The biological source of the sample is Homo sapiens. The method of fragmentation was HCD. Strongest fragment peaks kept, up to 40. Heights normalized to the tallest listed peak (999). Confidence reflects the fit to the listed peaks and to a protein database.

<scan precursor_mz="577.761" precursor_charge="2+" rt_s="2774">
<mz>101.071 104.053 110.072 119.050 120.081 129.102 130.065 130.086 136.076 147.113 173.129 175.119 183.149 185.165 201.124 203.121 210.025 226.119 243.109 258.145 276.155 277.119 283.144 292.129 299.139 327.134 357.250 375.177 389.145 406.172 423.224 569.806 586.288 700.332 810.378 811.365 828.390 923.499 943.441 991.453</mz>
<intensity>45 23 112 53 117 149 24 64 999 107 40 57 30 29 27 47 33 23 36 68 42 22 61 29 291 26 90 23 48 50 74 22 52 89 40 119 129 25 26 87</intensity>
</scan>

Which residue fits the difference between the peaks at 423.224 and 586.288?
The gap equals 163.064 and corresponds to tyrosine (Y), which has a residue mass of 163.063.

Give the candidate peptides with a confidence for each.
YYQNYFEK, 0.99

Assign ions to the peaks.
y1+	147.113
y2+	276.155
y3+	423.224
y4+	586.288
y5+	700.332
y6+	828.390
y7+	991.453
b2+	327.134
y1-H2O+	129.102
y1-NH3+	130.086
y2-H2O+	258.145
y6-H2O+	810.378
y6-NH3+	811.365
a2+	299.139
internal-QN	243.109
internal-FE	277.119
internal-YQ	292.129
internal-YQN	406.172
imm. Q	101.071
imm. F	120.081
imm. Y	136.076

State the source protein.
Protein PAT1 homolog 1 (PATL1, Q86TB9), residues 432 to 439.

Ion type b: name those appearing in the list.
b2.

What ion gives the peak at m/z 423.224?
That peak, m/z 423.224, is y3+: the last 3 residues (FEK), charge 1+.